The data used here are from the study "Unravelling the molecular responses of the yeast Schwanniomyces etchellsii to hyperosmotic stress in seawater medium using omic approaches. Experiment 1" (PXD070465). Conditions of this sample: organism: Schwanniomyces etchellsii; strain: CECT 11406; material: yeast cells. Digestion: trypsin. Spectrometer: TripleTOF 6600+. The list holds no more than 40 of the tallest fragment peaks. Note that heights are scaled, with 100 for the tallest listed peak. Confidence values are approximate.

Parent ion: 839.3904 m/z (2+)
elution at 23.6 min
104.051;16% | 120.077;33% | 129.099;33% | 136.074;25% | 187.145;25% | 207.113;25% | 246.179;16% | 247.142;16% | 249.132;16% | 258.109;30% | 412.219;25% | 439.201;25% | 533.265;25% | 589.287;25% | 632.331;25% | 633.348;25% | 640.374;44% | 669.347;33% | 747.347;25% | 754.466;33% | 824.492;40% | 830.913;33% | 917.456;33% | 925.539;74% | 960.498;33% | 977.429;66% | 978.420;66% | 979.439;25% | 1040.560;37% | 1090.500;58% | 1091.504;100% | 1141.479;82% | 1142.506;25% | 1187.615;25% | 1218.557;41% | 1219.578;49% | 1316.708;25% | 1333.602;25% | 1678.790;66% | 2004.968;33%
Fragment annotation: 632.331 -> y5 | 977.429 -> y8 +DDD | 1090.500 -> y9 +L | 1218.557 -> y10 +Q | 1142.506 -> b10-17 | 187.145 -> a2 | 104.051 -> imm M
Proposed peptide: LTMNQLDDDLQESR
Confidence: 0.90
Next best: none found
Molecular formula: C67H112N20O28S
Precursor mass error: -0.8 ppm
Matched intensity: 18%
Cleavages seen: 4 of 13
Order not shown by the fragments: L1-N4, L10-R14